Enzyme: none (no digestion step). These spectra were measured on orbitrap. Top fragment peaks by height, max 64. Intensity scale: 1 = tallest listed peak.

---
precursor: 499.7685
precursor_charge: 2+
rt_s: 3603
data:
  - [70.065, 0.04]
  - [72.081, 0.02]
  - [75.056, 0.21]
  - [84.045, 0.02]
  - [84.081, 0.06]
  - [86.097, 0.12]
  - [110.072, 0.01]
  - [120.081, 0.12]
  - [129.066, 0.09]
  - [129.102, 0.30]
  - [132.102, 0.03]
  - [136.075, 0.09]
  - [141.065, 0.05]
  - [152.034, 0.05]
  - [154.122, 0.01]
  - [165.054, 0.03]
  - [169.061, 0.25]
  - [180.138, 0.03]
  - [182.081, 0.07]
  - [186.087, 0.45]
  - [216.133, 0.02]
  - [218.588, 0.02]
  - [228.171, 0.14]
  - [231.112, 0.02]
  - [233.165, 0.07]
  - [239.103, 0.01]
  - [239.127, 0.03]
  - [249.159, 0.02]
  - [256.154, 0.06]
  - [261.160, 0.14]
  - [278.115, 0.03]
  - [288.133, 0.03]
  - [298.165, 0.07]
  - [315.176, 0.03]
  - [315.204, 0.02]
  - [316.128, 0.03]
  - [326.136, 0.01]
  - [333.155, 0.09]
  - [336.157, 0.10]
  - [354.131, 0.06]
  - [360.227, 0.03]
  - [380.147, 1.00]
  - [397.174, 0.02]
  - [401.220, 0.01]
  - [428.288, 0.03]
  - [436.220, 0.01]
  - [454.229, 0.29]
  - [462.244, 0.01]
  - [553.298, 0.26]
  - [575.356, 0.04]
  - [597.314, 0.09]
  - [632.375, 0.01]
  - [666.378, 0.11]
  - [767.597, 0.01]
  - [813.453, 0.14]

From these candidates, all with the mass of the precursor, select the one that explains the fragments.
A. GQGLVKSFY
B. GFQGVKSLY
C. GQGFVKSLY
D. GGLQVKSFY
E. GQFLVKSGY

It is E, GQFLVKSGY. How many b and y ions does each candidate match? 3 for A, 3 for B, 3 for C, 1 for D and 9 for E.

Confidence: 99%
Ion assignments:
72.081	imm. V
84.045	imm. Q-NH3
84.081	imm. K-NH3
86.097	imm. L/I
120.081	imm. F
136.075	imm. Y
169.061	b2-NH3
182.081	y1
186.087	b2
216.133	internal KS
228.171	internal VK
233.165	internal FL-CO
239.103	y2
261.160	internal FL
315.204	internal VKS
316.128	b3-NH3
326.136	y3
333.155	b3
360.227	internal FLV
428.288	internal LVKS
436.220	y4-H2O
454.229	y4
553.298	y5
666.378	y6
813.453	y7